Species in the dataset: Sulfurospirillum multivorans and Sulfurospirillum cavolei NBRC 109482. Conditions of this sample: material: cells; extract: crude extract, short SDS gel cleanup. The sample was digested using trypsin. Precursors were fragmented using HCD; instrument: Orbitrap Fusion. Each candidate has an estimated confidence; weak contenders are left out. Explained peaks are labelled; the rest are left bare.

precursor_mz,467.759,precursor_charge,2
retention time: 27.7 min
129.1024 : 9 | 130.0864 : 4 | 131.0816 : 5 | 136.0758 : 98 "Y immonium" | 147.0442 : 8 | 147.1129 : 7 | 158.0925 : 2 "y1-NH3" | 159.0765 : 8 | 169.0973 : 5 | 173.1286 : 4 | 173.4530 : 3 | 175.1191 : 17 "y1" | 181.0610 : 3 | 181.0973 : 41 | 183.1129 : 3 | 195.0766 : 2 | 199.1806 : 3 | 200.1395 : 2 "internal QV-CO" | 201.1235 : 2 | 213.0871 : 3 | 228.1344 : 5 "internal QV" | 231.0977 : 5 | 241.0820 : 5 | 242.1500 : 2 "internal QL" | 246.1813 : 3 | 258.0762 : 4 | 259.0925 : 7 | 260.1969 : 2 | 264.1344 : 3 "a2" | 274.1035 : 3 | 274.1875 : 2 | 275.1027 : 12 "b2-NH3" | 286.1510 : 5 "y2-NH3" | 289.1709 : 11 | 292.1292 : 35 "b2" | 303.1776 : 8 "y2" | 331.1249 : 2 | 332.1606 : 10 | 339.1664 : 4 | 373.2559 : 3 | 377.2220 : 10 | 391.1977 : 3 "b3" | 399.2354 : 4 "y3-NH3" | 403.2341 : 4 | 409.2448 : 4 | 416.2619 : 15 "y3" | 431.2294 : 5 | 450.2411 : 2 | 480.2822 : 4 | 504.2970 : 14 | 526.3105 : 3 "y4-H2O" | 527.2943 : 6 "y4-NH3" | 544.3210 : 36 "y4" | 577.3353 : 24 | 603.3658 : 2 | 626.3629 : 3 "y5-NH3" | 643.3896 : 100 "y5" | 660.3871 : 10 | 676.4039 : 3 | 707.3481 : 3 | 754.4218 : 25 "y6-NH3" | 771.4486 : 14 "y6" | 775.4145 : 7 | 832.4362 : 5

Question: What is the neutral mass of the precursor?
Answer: 933.503 Da, i.e. (m/z − 1.00728) × 2.

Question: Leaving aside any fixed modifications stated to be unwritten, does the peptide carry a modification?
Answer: Modifications to report: none.

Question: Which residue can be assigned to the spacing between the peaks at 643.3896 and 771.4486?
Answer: A difference of 128.0590 is observed; it matches glutamine (Q), residue mass 128.0586.

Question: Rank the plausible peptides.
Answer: YQVQLQR
ID confidence: 99%

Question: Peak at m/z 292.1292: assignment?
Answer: m/z 292.1292 is b2: the first 2 residues (YQ), charge 1+.

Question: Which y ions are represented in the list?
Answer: y1, y2, y3, y4, y5 and y6.

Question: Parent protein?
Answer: Uncharacterized protein (SMUL_1057, A0AA86DXQ7, Sulfurospirillum multivorans), residues 53 to 59.

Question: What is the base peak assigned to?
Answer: m/z 643.3896 is labelled y5, which refers to the last 5 residues (VQLQR), charge 1+.